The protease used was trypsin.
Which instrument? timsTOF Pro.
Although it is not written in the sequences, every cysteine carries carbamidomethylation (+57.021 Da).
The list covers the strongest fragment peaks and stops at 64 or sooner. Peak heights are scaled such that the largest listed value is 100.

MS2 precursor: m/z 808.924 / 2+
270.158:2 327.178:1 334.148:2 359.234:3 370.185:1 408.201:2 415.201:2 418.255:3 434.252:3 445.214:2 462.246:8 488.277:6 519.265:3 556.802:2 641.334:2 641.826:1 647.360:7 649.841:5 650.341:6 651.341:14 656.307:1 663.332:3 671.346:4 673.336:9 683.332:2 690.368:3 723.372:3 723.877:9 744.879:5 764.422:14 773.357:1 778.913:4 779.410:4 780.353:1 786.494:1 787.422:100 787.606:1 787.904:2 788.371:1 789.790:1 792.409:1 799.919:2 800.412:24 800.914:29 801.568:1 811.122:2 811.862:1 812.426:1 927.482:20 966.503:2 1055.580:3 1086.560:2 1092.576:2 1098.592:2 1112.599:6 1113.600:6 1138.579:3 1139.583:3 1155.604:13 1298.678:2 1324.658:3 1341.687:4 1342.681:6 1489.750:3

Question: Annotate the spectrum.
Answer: 359.234 -> y3, 434.252 -> a3, 445.214 -> b3-NH3, 462.246 -> b3, 488.277 -> y4, 519.265 -> b4, 651.341 -> y5, 671.346 -> y10++, 673.336 -> b5-NH3, 690.368 -> b5, 744.879 -> y11++, 764.422 -> y6, 799.919 -> precursor-H2O++, 800.412 -> precursor-NH3++, 800.914 -> precursor-NH3++ isotope, 927.482 -> y7, 966.503 -> b7, 1098.592 -> y8, 1138.579 -> y9-NH3, 1139.583 -> y9-NH3 isotope, 1155.604 -> y9, 1324.658 -> y10-NH3, 1341.687 -> y10, 1342.681 -> y10 isotope

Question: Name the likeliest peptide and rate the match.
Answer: KFWGK[Carbamyl]YLYEIAR
Match probability: 85%

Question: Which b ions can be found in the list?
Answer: b3, b4, b5 and b7.